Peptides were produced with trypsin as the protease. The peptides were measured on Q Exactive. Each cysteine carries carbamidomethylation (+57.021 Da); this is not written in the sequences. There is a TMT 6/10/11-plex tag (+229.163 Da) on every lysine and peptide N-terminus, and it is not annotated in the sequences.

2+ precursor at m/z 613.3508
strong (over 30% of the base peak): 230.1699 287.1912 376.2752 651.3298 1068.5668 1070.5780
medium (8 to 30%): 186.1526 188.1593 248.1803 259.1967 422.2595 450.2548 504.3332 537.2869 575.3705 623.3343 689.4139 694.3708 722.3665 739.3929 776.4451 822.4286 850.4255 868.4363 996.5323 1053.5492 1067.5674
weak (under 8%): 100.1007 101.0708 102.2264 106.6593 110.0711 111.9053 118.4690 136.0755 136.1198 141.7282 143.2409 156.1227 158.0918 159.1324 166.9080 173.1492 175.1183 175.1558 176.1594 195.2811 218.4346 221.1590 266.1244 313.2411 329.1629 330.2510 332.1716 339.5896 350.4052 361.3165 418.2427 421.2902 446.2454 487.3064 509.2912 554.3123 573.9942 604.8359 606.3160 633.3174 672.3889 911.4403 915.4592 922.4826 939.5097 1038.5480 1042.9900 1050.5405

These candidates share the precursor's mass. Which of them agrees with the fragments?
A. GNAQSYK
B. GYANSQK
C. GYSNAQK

Best fit: C
Matched b and y ions stand at 4 for A, 8 for B and 12 for C.

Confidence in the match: firm
Ions assigned: 230.17 = intact tag, 651.33 = b4, 376.28 = y1, 287.19 = b1, 422.26 = a2, 450.25 = b2, 694.37 = a5, 537.29 = b3, 722.37 = b5, 850.43 = b6, 504.33 = y2, 575.37 = y3, 623.33 = a4, 776.45 = y5, 689.41 = y4, 259.20 = a1, 822.43 = a6, 509.29 = a3, 136.08 = imm. Y, 487.31 = y2-NH3, 604.84 = prec-NH3 2+, 939.51 = y6, 672.39 = y4-NH3, 633.32 = b4-H2O, 922.48 = y6-NH3, 101.07 = imm. Q